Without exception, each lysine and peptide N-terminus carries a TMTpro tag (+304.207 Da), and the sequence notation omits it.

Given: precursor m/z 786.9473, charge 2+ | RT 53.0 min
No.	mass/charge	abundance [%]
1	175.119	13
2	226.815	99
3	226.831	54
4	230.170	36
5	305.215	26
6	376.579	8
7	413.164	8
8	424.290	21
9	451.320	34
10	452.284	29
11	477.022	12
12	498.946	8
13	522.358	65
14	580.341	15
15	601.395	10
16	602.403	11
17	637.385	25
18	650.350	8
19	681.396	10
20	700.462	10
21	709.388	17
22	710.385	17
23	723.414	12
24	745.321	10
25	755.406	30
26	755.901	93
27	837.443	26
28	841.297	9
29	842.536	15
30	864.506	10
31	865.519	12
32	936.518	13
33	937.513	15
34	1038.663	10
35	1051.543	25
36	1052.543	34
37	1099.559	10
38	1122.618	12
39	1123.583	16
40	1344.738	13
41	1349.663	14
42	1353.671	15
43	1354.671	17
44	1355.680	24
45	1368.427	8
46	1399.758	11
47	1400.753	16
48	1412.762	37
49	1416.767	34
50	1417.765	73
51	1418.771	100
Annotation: y1 (451.320), y2 (522.358), y3 (637.385), y5 (864.506), b1 (452.284), b2 (580.341), b3 (709.388), b4 (837.443), b5 (936.518), b6 (1051.543), a1 (424.290), a3 (681.396), intact tag (305.215), b5 iso1 (937.513)
Best match: FQEQVN(+0.98)AK - 0.99
Elemental formula: C58[13C]14H115N13[15N]4O21; Monoisotopic mass: 1571.8805 Da; Precursor error: -0.3 ppm; Bonds covered: 7 of 7; Neutral mass: 1571.880 Da; Stretches of unproven order: none

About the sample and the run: Digestion of the proteins employed trypsin. Acquisition was done on Orbitrap Fusion Lumos.